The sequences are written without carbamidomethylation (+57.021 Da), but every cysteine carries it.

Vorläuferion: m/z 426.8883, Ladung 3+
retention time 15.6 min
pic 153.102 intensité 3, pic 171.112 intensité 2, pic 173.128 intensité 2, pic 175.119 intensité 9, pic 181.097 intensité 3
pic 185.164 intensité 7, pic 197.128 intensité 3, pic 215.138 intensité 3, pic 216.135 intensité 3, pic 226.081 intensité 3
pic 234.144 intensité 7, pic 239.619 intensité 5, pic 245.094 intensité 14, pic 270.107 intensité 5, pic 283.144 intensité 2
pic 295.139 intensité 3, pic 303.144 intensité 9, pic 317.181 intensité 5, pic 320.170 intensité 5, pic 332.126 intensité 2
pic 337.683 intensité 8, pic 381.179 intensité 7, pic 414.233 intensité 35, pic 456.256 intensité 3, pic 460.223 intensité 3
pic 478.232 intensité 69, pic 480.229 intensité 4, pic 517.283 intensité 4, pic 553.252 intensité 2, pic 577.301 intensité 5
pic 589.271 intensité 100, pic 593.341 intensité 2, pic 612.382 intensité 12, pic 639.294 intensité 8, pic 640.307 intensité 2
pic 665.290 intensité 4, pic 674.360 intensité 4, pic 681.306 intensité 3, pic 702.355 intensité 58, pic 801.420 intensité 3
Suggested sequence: YRPGDIVPM(ox)SK (high)
Modifications: oxidation on M9
Formula: C56H91N15O17S
Bond coverage: 6 of 10
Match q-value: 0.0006
Measured neutral mass: 1277.643 Da
Order taken from the database: Y1-R2, P3-D5, S10-K11
Labelled peaks:
- y2, 234.144
- y3, 381.179
- y4, 478.232
- y4²⁺, 239.619
- y5, 577.301
- b2, 320.170
- b5, 589.271
- b5²⁺, 295.139
- b6, 702.355
- b7, 801.420
- y2-H2O, 216.135
- y3-CH4SO, 317.181
- y4-CH4SO, 414.233
- y4-H2O, 460.223
- b2-NH3, 303.144
- a6, 674.360
- internal VP, 197.128
- internal PM(ox), 245.094
- internal PGD, 270.107
- internal PM(ox)S, 332.126

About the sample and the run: The sample was sourced from Nicotiana benthamiana. Sample conditions: material: leaf; treatment: biotin labelling; extract: streptavidin enrichment of biotinylated proteins. The proteins had been digested by trypsin. Recorded with HCD fragmentation (instrument: Q Exactive).